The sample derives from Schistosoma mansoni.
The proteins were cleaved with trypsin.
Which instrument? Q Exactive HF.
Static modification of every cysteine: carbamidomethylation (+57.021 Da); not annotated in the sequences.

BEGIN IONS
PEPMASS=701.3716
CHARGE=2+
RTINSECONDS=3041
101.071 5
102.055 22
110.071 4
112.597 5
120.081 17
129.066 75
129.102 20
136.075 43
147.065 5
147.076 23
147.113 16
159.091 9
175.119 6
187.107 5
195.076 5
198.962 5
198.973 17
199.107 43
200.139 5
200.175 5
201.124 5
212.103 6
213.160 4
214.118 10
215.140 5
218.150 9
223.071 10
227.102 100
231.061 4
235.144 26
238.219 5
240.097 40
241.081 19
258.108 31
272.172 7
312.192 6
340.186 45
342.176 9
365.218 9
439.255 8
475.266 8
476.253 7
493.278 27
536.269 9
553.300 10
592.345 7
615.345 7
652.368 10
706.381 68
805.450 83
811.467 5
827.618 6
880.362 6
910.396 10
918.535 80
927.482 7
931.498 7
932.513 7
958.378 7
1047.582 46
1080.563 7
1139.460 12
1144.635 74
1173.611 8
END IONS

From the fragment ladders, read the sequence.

Precursor: m/z 701.3716; charge: 2+; neutral mass: 1400.729 Da.

y ladder, read from the C-terminal end, beginning with water plus a proton (19.018):
y1 147.113: +128.095 = K
y2 218.150: +71.037 = A
y3 365.218: +147.068 = F
y4 493.278: +128.060 = Q
y5 592.345: +99.067 = V
y6 706.381: +114.036 = N
y7 805.450: +99.069 = V
y8 918.535: +113.085 = L/I
y9 1047.582: +129.047 = E
y10 1144.635: +97.053 = P
The last y ion falls 257.10 short of MH+, which corresponds to a mass that would fit A + W, or C(+57.02) + P, or E + Q

Together the steps give <gap 257.10>PELVNVQFAK, with each open stretch written as its mass. Read L as L or I.

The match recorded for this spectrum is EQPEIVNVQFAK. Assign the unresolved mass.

EQ accounts for the 257.10 gap (calc. 257.101).
The whole peptide comes to 1400.730 Da, against 1400.729 measured.

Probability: 0.99
Peak identities:
y1: 147.113
y2: 218.150
y3: 365.218
y4: 493.278
y5: 592.345
y6: 706.381
y7: 805.450
y8: 918.535
y9: 1047.582
y10: 1144.635
b2: 258.108
y1-H2O: 129.102
y2-H2O: 200.139
y2-NH3: 201.124
y4-H2O: 475.266
y4-NH3: 476.253
b2-H2O: 240.097
b2-NH3: 241.081
a1: 102.055
internal-PE-CO: 199.107
internal-IV: 213.160
internal-VN: 214.118
internal-PE: 227.102
internal-PEI: 340.186
internal-NVQ: 342.176
internal-PEIV: 439.255
internal-PEIVN: 553.300
internal-PEIVNV: 652.368
immonium Q: 101.071
immonium F: 120.081